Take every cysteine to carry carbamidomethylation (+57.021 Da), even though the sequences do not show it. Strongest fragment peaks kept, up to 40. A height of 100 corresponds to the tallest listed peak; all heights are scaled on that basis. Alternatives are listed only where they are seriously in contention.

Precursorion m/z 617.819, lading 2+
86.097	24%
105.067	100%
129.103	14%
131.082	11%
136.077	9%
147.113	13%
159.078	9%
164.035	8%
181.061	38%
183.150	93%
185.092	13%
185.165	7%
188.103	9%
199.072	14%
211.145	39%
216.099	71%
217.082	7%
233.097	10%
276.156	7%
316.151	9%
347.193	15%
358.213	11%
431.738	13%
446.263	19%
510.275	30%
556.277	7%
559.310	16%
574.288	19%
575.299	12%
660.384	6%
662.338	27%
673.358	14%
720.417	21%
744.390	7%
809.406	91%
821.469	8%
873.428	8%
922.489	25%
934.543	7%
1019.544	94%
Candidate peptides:
  SQPIFSEVAEK | firm, 99%
Elemental formula: C55H87N13O19; Theoretical neutral mass: 1233.6241 Da; Matched intensity: 70%; Bonds covered: 9 of 10; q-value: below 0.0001; Taxon: Gibberella zeae
Ion assignments:
| m/z | ion |
|---|---|
| 86.097 | imm L/I |
| 129.103 | y1-H2O |
| 147.113 | y1 |
| 183.150 | int. PI-CO |
| 188.103 | a2 |
| 199.072 | b2-NH3 |
| 211.145 | int. PI |
| 216.099 | b2 |
| 217.082 | int. SE |
| 276.156 | y2 |
| 316.151 | int. SEV |
| 347.193 | y3 |
| 358.213 | int. PIF |
| 446.263 | y4 |
| 510.275 | y9++ |
| 556.277 | b5-NH3 |
| 574.288 | int. PIFSE |
| 575.299 | y5 |
| 662.338 | y6 |
| 673.358 | int. PIFSEV |
| 809.406 | y7 |
| 922.489 | y8 |
| 1019.544 | y9 |

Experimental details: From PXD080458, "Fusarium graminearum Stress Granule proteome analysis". Sample species: Fusarium graminearum. Sample details: extract: stress granule-enriched fraction. Protein cleavage by trypsin. The instrument used was Q Exactive.